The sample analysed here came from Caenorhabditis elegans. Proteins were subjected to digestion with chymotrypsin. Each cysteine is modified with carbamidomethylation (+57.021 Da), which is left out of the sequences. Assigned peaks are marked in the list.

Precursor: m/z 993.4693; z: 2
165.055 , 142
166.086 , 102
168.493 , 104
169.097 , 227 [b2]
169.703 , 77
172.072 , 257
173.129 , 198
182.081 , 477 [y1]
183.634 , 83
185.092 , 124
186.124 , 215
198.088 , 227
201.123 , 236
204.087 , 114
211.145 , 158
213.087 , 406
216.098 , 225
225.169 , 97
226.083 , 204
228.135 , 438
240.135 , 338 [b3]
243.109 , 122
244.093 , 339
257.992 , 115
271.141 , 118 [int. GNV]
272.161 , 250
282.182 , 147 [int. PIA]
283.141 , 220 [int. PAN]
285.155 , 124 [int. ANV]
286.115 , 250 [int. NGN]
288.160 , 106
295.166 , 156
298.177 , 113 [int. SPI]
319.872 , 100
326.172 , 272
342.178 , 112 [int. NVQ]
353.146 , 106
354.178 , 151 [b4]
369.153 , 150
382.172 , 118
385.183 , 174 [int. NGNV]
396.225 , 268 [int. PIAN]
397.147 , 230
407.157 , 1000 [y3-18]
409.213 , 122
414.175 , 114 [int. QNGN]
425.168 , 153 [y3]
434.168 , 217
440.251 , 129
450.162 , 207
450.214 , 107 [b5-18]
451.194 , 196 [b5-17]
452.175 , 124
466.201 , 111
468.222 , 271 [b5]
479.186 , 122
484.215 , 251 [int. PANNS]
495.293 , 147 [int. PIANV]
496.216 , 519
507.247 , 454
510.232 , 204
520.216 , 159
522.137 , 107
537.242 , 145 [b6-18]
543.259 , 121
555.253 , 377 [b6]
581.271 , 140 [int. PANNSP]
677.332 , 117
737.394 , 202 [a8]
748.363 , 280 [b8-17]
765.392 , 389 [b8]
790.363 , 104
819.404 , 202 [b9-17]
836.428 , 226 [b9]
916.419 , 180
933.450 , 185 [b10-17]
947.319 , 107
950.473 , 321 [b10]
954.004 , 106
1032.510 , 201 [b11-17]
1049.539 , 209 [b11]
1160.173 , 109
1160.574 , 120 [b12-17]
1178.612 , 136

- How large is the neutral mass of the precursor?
  In daltons, 1984.924, from (m/z − 1.00728) × 2.

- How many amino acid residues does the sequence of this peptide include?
  A total of 19 residues.

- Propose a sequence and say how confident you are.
  APANNSPIANVQNGNVQDY
Match probability: 99%

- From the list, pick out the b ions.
  b2, b3, b4, b5, b6, b8, b9, b10 and b11.

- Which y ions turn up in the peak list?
  y1 and y3.

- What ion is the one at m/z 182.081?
  At m/z 182.081 the ion is y1, which denotes the last residue (Y), charge 1+.